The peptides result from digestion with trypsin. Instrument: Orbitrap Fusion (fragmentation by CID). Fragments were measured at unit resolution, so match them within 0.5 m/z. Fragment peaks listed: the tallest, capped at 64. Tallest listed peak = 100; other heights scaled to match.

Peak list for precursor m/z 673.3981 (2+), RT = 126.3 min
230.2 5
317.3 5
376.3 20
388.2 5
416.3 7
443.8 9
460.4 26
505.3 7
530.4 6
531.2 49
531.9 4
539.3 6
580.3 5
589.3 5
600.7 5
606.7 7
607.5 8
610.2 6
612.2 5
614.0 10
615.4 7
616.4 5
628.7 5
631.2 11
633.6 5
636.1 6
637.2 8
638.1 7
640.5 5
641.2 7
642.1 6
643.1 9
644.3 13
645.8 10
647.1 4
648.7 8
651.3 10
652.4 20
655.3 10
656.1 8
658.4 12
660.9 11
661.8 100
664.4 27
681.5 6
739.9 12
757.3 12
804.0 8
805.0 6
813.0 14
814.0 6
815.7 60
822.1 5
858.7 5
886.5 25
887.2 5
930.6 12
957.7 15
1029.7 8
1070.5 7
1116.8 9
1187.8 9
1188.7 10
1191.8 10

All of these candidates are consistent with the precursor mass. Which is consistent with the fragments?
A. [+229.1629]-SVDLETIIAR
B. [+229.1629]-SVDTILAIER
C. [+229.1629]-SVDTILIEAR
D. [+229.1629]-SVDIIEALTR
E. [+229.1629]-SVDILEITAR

D fits best. Tally of matched b and y ions: 7 for A, 7 for B, 7 for C, 13 for D and 11 for E.

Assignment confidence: 0.99
What each peak is: 815.7: y(7); 531.2: b(3); 664.4: precursor-18^2; 460.4: y(4); 886.5: b(6); 957.7: b(7); 644.3: b(4); 930.6: y(8); 757.3: b(5); 1029.7: y(9); 1070.5: b(8); 416.3: b(2); 589.3: y(5); 317.3: b(1); 388.2: a(2)